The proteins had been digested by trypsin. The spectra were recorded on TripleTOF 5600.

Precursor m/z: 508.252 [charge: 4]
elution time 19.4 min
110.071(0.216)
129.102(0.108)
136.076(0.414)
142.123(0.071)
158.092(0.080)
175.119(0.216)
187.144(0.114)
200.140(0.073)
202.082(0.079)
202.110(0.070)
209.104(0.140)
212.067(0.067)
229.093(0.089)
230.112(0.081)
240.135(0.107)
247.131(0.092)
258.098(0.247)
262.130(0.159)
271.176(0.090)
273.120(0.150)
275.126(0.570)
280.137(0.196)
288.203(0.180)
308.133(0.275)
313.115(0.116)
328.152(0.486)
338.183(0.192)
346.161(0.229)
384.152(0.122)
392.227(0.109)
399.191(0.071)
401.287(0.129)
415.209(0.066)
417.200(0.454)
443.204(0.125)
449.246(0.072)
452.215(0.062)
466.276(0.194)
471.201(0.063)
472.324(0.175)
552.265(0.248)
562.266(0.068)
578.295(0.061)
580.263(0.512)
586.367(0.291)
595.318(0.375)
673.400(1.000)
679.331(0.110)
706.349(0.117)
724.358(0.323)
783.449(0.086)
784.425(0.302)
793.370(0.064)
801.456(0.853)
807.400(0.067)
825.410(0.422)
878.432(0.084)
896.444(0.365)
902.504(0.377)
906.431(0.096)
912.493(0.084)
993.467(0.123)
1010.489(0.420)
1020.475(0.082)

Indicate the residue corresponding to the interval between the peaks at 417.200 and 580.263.
Gap of 163.063 observed, consistent with residue mass 163.063 for tyrosine (Y).

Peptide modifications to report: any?
No.

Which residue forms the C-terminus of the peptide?
Arginine (R).

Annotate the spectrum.
175.119 y1 +R, 338.183 y2 +Y, 466.276 y3 +K, 595.318 y4 +E, 724.358 y5 +E, 825.410 y6 +T, 896.444 y7 +A, 1010.489 y8 +N, 807.400 y13++, 878.432 y15++ +AA, 275.126 b2 +HH, 346.161 b3 +A, 417.200 b4 +A, 209.104 b4++, 580.263 b5 +Y, 679.331 b6 +V, 793.370 b7 +N, 158.092 y1-NH3, 449.246 y3-NH3, 578.295 y4-NH3, 706.349 y5-H2O, 993.467 y8-NH3, 328.152 b3-H2O, 399.191 b4-H2O, 247.131 a2, 552.265 a5, 229.093 int NN, 443.204 int HAAY, 110.071 Imm-H, 136.076 Imm-Y

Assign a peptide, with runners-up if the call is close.
* HHAAYVNNLNATEEKYR, 0.99

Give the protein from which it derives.
Superoxide dismutase [Mn], mitochondrial (SOD2, P41982), residues 35 to 51.